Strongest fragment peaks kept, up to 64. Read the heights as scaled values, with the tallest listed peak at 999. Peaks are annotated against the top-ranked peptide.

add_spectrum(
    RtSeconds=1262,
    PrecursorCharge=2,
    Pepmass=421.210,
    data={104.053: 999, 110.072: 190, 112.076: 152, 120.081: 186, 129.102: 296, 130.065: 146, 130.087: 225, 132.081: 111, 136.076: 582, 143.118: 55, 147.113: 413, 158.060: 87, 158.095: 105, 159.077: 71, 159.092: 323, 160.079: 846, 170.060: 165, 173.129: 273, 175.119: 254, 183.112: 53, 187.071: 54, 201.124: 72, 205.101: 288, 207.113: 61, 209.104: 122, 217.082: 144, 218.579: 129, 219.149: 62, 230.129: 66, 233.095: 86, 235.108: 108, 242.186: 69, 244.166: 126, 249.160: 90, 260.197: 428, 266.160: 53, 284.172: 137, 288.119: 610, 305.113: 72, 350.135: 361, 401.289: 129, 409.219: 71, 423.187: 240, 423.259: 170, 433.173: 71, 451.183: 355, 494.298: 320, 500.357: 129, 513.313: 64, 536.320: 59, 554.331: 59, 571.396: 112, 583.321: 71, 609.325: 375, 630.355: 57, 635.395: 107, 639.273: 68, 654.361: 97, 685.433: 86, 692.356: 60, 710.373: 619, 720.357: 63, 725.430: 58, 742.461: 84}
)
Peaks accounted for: 147.11 -> y1 | 260.20 -> y2 | 423.26 -> y3 | 494.30 -> y4 | 609.33 -> y5 | 710.37 -> y6 | 233.10 -> b2 | 129.10 -> y1-H2O | 130.09 -> y1-NH3 | 242.19 -> y2-H2O | 692.36 -> y6-H2O | 205.10 -> a2 | 288.12 -> internal-TDA | 350.14 -> internal-DAY | 451.18 -> internal-TDAY | 104.05 -> immonium M | 136.08 -> immonium Y
Candidate sequences:
1. MTDAYIK (99%)
Modifications: none
Explained intensity: 51%
Bond coverage: 6 of 6
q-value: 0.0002
Observed mass: 840.405 Da
Residues whose order the peaks leave open: none

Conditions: Protease for the digest: trypsin. Acquisition was done on Q Exactive.